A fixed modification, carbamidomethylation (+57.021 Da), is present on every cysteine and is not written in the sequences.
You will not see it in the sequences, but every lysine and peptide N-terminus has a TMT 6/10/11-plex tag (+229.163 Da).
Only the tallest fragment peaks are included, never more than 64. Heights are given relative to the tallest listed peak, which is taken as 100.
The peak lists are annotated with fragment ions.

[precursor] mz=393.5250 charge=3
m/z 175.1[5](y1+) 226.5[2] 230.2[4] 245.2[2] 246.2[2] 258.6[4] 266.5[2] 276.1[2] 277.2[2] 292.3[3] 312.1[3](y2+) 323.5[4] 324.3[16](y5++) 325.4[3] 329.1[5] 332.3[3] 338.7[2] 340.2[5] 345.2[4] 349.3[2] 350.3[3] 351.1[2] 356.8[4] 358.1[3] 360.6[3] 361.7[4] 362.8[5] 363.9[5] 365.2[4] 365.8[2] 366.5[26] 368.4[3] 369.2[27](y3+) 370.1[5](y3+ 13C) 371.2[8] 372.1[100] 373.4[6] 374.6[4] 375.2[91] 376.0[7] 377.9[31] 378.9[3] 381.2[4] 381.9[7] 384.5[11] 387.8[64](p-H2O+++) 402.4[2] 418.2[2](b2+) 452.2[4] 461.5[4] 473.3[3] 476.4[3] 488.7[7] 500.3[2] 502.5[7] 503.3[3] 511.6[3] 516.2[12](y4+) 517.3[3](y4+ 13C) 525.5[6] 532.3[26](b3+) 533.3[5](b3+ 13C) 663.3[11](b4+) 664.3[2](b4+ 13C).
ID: STNMM[+15.9949]GHR
Probability: 95%
Monoisotopic mass: 1177.5535 Da; Precursor mass error: -0.3 ppm; Intensity explained: 29%; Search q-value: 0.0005; Neutral mass: 1177.553 Da

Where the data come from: Species: Homo sapiens. Sample conditions: fraction: 18. The enzyme used for digestion was trypsin. The mass spectrometer used was Orbitrap Fusion Lumos, with CID as the fragmentation method. Fragment tolerance: 0.5 m/z.